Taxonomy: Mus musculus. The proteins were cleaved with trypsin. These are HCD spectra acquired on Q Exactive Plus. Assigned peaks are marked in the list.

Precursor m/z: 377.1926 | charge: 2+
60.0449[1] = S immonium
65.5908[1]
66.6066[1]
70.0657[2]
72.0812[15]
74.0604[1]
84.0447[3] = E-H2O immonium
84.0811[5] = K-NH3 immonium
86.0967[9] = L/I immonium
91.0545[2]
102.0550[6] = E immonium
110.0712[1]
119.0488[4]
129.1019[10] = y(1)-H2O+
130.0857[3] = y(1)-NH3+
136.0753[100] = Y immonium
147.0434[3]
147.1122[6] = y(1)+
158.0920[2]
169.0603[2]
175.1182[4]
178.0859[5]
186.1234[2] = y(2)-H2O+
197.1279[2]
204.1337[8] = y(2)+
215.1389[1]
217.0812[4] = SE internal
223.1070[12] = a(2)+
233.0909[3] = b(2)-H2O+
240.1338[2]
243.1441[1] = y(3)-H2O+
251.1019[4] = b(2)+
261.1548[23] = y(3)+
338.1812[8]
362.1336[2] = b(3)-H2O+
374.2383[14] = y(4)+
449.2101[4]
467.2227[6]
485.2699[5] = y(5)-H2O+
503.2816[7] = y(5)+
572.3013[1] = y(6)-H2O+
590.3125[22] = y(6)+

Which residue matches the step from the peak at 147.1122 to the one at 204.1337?
It works out to 57.0215, which fits glycine (G) (residue mass 57.0215).

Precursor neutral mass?
(m/z − 1.00728) × 2 = 752.371 Da.

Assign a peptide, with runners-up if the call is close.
{"YSELGGK": "99%"}

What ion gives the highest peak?
m/z 136.0753 corresponds to Y immonium, i.e. the immonium ion of tyrosine.

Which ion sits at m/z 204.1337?
That's y(2)+ at m/z 204.1337, in other words the last 2 residues (GK), charge 1+.

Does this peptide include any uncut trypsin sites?
Zero missed sites.